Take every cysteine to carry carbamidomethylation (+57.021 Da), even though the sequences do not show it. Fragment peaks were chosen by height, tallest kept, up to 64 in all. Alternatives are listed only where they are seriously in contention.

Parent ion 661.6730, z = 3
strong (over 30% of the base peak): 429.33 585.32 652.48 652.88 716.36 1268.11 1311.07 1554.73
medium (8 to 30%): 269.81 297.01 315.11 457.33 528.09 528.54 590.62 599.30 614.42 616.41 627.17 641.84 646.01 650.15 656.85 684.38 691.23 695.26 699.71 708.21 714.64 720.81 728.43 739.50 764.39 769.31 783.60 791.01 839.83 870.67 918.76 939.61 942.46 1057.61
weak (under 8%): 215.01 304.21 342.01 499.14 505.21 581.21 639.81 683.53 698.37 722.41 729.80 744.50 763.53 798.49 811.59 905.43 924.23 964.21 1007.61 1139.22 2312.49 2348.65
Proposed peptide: ELCDVVLIDIVEGVPQGK, almost certain, 99%
Modifications: only the fixed ones | Molecular formula: C87H147N21O29S | Error: -21.3 ppm | Explained intensity: 47% | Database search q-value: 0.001 | Organism: Desulfonema magnum | Measured neutral mass: 1981.997 Da
Peaks accounted for:
| m/z | ion |
|---|---|
| 315.11 | y3-NH3 |
| 429.33 | y4 |
| 528.54 | y5 |
| 585.32 | y6 |
| 599.30 | b5-H2O |
| 684.38 | y13++ |
| 691.23 | b12-H2O++ |
| 698.37 | b6-H2O |
| 699.71 | b12++ |
| 714.64 | y7 |
| 716.36 | b6 |
| 728.43 | b13++ |
| 791.01 | y15++ |
| 811.59 | b7-H2O |
| 918.76 | y17-H2O++ or b17++ |
| 942.46 | b8 |
| 1057.61 | b9 |
| 1268.11 | y12 |
| 1554.73 | b14 |

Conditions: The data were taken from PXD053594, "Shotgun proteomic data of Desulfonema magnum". Biological source: Desulfonema magnum str. Montpellier. Sample conditions: material: cells; medium: propionate; extract: whole-cell lysate, in-solution tryptic digest (shotgun). The proteins were cleaved with trypsin. The spectra were recorded on Bruker Daltonics amaZon series. Fragment tolerance: 0.5 m/z.